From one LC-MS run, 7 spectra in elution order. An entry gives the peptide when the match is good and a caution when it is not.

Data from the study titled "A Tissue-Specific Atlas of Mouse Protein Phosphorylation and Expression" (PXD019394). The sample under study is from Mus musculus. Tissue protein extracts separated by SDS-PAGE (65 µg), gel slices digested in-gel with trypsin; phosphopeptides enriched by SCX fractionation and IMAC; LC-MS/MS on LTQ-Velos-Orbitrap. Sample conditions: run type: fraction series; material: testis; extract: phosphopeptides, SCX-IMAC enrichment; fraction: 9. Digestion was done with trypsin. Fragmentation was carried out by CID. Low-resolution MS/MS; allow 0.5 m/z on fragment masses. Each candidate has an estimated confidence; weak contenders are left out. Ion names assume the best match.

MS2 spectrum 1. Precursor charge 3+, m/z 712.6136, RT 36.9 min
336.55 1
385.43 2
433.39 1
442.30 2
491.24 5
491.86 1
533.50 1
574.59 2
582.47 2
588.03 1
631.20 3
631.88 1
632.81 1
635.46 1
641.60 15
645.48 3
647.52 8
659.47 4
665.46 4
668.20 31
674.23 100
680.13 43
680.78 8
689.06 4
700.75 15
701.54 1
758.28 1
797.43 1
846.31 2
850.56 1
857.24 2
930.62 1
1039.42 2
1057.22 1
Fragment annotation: 385.43 = y6^2; 491.24 = y8^2; 574.59 = y9^2; 631.20 = y10^2; 668.20 = y5; 680.13 = precursor-98^3; 689.06 = y11^2
Candidate sequences:
#1 EFC(cam)ADHDIS(ph)PDTS(ph)LRGR (uncertain, 55%)
#2 EFC(cam)ADHDIS(ph)PDT(ph)SLRGR (uncertain, 45%)
The fragments leave the site open.

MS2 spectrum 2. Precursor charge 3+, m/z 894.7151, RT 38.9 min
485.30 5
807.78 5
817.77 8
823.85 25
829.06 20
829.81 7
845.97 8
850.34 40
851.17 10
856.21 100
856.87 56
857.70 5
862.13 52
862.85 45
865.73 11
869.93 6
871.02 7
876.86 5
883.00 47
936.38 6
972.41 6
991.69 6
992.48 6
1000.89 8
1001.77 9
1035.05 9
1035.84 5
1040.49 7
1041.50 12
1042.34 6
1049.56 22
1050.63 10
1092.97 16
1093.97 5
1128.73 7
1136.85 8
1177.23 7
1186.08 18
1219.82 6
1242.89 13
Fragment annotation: 485.30 = y4; 829.06 = y22^3; 850.34 = y7-18; 851.17 = y7-18 iso1; 862.13 = precursor-98^3; 862.85 = y23^3; 972.41 = b18^2; 1000.89 = y18^2; 1040.49 = y19-18^2; 1049.56 = y19^2; 1092.97 = y20^2; 1136.85 = y21-98^2; 1186.08 = y21^2; 1219.82 = b23-98^2; 1242.89 = y22^2
Candidate sequences:
#1 PTLWSPSTQHHGSS(ph)SGSESS(ph)PLQK (outside chance, 20%)
#2 PTLWSPSTQHHGSSS(ph)GSESS(ph)PLQK (outside chance, 15%)
#3 PTLWSPSTQHHGSSSGS(ph)ESS(ph)PLQK (outside chance, 15%)
#4 PTLWSPSTQHHGSSSGSES(ph)S(ph)PLQK (outside chance, 5%)
#5 something unlisted (uncertain, 45%)
The fragments leave the site open.

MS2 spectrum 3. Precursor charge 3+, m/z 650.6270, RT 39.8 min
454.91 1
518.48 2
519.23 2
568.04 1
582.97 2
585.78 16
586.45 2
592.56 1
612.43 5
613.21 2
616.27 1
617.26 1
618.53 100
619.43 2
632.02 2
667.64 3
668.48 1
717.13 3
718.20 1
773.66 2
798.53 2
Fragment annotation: 632.02 = b9^2; 717.13 = b11^2
Candidate sequences:
#1 TRS(ph)QS(ph)REEQAVLMVR (uncertain, 50%)
#2 T(ph)RSQS(ph)REEQAVLMVR (outside chance, 25%)
#3 T(ph)RS(ph)QSREEQAVLMVR (outside chance, 25%)
The fragments leave the site open.

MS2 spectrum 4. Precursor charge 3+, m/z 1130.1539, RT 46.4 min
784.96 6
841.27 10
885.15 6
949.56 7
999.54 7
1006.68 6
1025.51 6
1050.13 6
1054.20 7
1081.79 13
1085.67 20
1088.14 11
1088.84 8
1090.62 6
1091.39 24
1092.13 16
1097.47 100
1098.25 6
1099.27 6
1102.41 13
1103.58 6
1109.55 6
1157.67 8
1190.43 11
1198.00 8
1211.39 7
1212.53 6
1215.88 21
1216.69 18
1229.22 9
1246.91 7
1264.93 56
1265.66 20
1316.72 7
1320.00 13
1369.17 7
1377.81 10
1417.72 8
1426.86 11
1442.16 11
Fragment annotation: 784.96 = y13^2; 885.15 = y15^2; 949.56 = y16^2; 1006.68 = y17^2; 1050.13 = y18^2; 1081.79 = b27^3; 1097.47 = precursor-98^3; 1190.43 = y20^2; 1198.00 = y21-98^2; 1246.91 = y21^2; 1369.17 = y23^2; 1377.81 = y24-98^2; 1417.72 = y24-18^2; 1426.86 = y24^2; 1442.16 = y25-98^2
Candidate sequences:
#1 MYLEDDELS(ph)NSNEAEVEEAEEREHLLSK (uncertain, 50%)
#2 MYLEDDELSNS(ph)NEAEVEEAEEREHLLSK (outside chance, 35%)
#3 something unlisted (outside chance, 15%)
The fragments leave the site open.

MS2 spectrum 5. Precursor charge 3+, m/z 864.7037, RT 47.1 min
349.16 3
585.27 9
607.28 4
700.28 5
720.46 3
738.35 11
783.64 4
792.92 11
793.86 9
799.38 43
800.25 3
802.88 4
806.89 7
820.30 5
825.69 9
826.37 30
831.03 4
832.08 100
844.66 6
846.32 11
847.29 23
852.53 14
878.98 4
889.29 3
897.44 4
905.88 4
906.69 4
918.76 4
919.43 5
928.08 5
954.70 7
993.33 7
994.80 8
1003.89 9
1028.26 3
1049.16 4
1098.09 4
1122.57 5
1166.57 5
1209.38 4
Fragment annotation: 349.16 = y3; 607.28 = y5; 738.35 = y6; 820.30 = b7; 832.08 = precursor-98^3; 878.98 = b17-98^2; 889.29 = b8-98; 928.08 = b17^2; 993.33 = b18^2; 1122.57 = b20^2
Candidate sequences:
#1 IREC(cam)SSSS(ph)PVAEAEGTIMEESSR (uncertain, 55%)
#2 IREC(cam)S(ph)SSSPVAEAEGTIMEESSR (outside chance, 10%)
#3 IREC(cam)SS(ph)SSPVAEAEGTIMEESSR (outside chance, 10%)
#4 IREC(cam)SSS(ph)SPVAEAEGTIMEESSR (outside chance, 5%)
#5 something unlisted (outside chance, 20%)
The fragments leave the site open.

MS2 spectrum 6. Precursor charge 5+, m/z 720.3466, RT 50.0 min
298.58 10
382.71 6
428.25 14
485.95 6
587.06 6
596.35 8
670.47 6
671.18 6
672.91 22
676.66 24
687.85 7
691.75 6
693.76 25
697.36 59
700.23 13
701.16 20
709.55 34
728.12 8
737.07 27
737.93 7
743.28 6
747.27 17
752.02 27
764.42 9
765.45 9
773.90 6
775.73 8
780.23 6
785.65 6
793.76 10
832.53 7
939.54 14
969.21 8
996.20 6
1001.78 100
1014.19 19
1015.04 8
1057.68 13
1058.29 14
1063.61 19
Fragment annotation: 298.58 = y6^2; 382.71 = y8^2; 428.25 = y4; 587.06 = y12^2; 596.35 = y6; 672.91 = y14^2; 701.16 = precursor-98^5; 709.55 = b18^3; 737.07 = y15^2; 747.27 = y8-17; 752.02 = b19^3; 764.42 = y8; 1001.78 = b27^3; 1014.19 = b17^2; 1063.61 = b18^2
Candidate sequences:
#1 SS(ph)PQLDPLRKS(ph)PTMEQAVQTASAHLPAPAPVGR (uncertain, 40%)
#2 S(ph)SPQLDPLRKS(ph)PTMEQAVQTASAHLPAPAPVGR (outside chance, 20%)
#3 SS(ph)PQLDPLRKSPT(ph)MEQAVQTASAHLPAPAPVGR (outside chance, 10%)
#4 S(ph)S(ph)PQLDPLRKSPTMEQAVQTASAHLPAPAPVGR (outside chance, 5%)
#5 something unlisted (outside chance, 25%)
The fragments leave the site open.

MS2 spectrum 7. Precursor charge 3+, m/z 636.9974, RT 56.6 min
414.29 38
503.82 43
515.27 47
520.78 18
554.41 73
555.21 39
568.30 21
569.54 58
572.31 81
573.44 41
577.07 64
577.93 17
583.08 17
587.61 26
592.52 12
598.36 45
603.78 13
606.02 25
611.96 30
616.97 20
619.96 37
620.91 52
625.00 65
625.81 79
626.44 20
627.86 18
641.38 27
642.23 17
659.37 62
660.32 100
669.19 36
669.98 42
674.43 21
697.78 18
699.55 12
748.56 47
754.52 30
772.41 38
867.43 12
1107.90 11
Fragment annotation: 414.29 = y4; 515.27 = y5; 520.78 = b10-98^2; 569.54 = b10^2; 572.31 = y6; 577.07 = b11-98^2; 583.08 = b5; 616.97 = b11-18^2; 625.81 = b11^2; 641.38 = y7-18; 659.37 = y7; 669.19 = b12^2; 697.78 = b13^2; 699.55 = y14^2 or b14-98^2; 748.56 = b14^2; 772.41 = y8
Candidate sequences:
#1 S(ph)KSEASLLQLLSGTPAAR (outside chance, 35%)
#2 SKS(ph)EASLLQLLSGTPAAR (outside chance, 35%)
#3 SKSEAS(ph)LLQLLSGTPAAR (outside chance, 20%)
The fragments leave the site open.